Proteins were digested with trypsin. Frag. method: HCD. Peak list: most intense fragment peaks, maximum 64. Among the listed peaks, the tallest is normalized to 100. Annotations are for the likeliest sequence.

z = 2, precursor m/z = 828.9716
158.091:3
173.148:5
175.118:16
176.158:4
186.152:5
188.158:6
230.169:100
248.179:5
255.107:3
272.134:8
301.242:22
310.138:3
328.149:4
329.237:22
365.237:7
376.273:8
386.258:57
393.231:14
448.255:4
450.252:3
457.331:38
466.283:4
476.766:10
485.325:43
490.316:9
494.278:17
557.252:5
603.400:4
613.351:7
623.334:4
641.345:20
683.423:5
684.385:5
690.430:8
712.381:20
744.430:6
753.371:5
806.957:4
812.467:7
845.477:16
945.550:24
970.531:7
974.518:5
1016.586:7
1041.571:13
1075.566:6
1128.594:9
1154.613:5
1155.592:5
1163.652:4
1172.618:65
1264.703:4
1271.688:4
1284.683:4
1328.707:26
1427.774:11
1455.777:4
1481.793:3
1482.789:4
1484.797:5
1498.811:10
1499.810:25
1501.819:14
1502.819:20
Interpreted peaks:
* 158.091 = y1-NH3
* 175.118 = y1
* 230.169 = intact tag
* 272.134 = y2-NH3
* 301.242 = a1
* 310.138 = PTE-H2O internal
* 328.149 = PTE internal
* 329.237 = b1
* 386.258 = b2
* 457.331 = a3
* 485.325 = b3
* 557.252 = PTETGA internal
* 683.423 = b5
* 744.430 = y7
* 812.467 = b6
* 845.477 = y8
* 970.531 = b8
* 974.518 = y9
* 1041.571 = b9
* 1075.566 = y10
* 1154.613 = y11-H2O
* 1155.592 = y11-NH3
* 1172.618 = y11
* 1271.688 = y12
* 1328.707 = y13
Best match: (tmt)-VGVPTETGALTLNR
How sure: 99%
Modifications: a TMT 6/10/11-plex tag on the N-terminus; Molecular formula: C69[13C]4H126N19[15N]O23; Precursor error: -7.4 ppm; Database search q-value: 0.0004; Measured neutral mass: 1655.929 Da